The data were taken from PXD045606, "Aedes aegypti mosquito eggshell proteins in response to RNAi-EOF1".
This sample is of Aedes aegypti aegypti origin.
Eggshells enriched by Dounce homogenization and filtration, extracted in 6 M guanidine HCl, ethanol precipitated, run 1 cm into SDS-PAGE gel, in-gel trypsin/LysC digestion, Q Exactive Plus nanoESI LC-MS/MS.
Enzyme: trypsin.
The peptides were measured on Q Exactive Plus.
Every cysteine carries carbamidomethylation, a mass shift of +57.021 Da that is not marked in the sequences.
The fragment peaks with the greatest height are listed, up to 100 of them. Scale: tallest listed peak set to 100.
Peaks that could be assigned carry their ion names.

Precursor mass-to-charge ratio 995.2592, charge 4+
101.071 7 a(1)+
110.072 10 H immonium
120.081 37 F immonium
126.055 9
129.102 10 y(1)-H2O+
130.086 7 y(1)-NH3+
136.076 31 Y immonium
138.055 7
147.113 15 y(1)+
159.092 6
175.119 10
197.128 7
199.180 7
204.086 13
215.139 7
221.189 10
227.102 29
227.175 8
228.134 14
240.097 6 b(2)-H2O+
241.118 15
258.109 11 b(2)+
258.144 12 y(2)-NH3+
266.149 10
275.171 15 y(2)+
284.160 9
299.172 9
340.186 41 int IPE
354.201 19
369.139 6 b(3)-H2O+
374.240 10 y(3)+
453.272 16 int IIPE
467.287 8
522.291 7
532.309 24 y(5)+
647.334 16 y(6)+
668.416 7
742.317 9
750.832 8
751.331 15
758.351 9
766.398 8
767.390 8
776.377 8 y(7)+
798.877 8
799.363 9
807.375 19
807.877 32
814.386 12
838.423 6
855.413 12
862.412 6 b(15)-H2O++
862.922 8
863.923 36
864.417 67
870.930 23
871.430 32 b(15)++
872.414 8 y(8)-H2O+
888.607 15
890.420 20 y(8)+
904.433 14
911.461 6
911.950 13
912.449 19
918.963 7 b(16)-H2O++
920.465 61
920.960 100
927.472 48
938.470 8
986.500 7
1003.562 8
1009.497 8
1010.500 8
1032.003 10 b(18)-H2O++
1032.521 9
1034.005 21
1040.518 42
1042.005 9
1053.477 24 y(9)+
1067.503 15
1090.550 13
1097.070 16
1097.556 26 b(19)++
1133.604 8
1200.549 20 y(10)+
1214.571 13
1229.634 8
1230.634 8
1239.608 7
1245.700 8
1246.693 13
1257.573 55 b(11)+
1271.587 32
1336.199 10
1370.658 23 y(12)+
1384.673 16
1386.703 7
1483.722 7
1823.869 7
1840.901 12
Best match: QEEVVHSPDHVEEIIIPELLSTLIGFYNEDGTVQK
How sure: 90%
Molecular formula: C178H277N43O60; Explained intensity: 32%; Bonds covered: 14 of 34; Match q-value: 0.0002; Source protein: AAEL005940-PA (AaeL_AAEL005940, Q178D8); Protein positions: 74-108; Taxon: Aedes aegypti; Residues the ladder does not order: Q1-E2, E3-V11, E12-I15, I16-L19, L20-L23, I24-G25, G31-T32